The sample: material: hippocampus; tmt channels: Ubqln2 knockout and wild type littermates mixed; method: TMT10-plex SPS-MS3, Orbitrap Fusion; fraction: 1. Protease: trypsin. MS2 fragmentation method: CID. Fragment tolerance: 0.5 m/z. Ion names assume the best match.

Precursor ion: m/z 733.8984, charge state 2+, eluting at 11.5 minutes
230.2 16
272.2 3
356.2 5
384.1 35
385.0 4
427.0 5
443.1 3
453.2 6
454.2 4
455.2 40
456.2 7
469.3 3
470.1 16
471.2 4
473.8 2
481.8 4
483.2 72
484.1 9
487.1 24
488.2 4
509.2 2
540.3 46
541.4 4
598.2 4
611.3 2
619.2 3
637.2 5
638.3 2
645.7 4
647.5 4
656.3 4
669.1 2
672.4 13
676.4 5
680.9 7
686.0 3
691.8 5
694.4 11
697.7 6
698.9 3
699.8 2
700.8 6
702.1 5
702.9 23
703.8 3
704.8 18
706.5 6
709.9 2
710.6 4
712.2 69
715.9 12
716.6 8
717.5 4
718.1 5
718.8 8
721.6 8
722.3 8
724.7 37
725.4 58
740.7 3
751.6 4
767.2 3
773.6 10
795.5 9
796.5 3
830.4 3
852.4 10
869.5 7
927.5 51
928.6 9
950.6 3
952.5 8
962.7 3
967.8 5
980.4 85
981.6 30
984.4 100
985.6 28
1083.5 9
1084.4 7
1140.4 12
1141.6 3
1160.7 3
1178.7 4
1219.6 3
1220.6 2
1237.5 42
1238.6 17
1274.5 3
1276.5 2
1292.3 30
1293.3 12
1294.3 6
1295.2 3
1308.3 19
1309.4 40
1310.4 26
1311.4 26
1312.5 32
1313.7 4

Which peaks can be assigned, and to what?
487.1 y4; 672.4 y6 +GQ; 830.4 y8 +GT; 927.5 y9 +P; 984.4 y10 +G; 1083.5 y11 +V; 1140.4 y12 +G; 384.1 b2 +(tmt)-PG; 483.2 b3 +V; 540.3 b4 +G; 637.2 b5 +P; 852.4 b8 +GTG; 980.4 b9 +Q; 1178.7 b11 +PT; 470.1 y4-NH3; 598.2 y5-NH3; 619.2 b5-H2O; 1274.5 b12-H2O; 455.2 a3; 724.7 precursor-H2O²⁺; 385.0 b2 iso1; 471.2 y4-NH3 iso1; 484.1 b3 iso1; 488.2 y4 iso1; 541.4 b4 iso1; 638.3 b5 iso1; 928.6 y9 iso1; 981.6 b9 iso1; 985.6 y10 iso1; 1084.4 y11 iso1; 1141.6 y12 iso1

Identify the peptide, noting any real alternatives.
(tmt)-PGVGPGTGQPTNR
Confidence: very strong, 99%

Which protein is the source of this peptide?
Chondroitin sulfate proteoglycan 5 (Cspg5, Q71M36, Mus musculus), residues 307 to 319.